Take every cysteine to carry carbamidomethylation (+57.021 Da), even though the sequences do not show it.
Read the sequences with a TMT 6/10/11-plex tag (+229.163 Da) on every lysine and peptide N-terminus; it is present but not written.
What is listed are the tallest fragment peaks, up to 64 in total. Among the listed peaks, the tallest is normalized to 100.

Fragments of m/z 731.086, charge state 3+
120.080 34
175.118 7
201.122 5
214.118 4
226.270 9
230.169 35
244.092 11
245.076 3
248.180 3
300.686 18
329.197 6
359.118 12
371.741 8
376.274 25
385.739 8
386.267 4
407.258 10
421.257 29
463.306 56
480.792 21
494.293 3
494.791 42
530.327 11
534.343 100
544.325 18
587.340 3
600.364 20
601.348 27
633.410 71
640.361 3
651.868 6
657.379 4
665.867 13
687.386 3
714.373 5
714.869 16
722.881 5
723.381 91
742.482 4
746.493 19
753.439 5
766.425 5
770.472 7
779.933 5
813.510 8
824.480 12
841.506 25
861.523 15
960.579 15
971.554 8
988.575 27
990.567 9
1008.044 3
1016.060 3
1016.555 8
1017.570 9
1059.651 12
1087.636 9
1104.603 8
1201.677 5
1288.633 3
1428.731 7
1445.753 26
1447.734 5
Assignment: RVDGLAFVNEDIVASK 0.99
Modified residues: only the fixed ones
Molecular formula: C92[13C]8H165N23[15N]2O29
Calculated mass: 2190.2414 Da
Matched intensity: 86%
Bond coverage: 14 of 15
Neutral mass: 2190.236 Da
Annotation: {"immonium F": 120.080, "internal VN": 214.118, "cleaved tag": 230.169, "internal NE": 244.092, "internal ED": 245.076, "b3(2+)": 300.686, "b4(2+)": 329.197, "internal NED": 359.118, "y1": 376.274, "b5(2+)": 385.739, "b1": 386.267, "b6(2+)": 421.257, "y2": 463.306, "b7(2+)": 494.791, "y3": 534.343, "b8(2+)": 544.325, "b3": 600.364, "b9(2+)": 601.348, "y4": 633.410, "b4-NH3": 640.361, "b4": 657.379, "b10(2+)": 665.867, "b11-H2O(2+)": 714.373, "b11-NH3(2+)": 714.869, "b11(2+)": 723.381, "y5": 746.493, "b5-NH3": 753.439, "b5": 770.472, "a6": 813.510, "b6-NH3": 824.480, "b6": 841.506, "y6": 861.523, "a7": 960.579, "b7-NH3": 971.554, "b7": 988.575, "y7": 990.567, "a8": 1059.651, "b8": 1087.636, "y8": 1104.603, "b9": 1201.677, "b11-NH3": 1428.731, "b11": 1445.753}

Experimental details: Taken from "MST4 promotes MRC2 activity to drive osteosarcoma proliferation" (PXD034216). Species of origin: Homo sapiens. Digestion of the proteins employed trypsin. The peptide ions were fragmented by HCD; the mass spectrometer was Orbitrap Fusion.